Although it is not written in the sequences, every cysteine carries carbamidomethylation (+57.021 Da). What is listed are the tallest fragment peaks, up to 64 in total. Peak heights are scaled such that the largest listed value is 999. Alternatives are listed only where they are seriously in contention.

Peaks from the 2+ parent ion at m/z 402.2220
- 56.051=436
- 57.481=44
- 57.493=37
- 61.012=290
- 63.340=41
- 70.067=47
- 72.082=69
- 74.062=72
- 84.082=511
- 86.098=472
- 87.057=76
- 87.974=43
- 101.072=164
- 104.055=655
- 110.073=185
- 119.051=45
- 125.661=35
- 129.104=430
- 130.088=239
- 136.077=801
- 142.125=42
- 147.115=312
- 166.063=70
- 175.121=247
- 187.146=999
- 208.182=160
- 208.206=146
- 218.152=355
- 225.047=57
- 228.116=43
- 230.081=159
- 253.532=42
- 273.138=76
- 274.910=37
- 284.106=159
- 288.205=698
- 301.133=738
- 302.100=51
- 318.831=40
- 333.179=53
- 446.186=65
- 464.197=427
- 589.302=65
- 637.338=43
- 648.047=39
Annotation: -
Potential peptides: unknown

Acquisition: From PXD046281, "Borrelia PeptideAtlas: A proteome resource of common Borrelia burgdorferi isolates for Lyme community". Sample organism: Borreliella burgdorferi. Sample conditions: strain: B31; time: stationary phase; method: Q Exactive.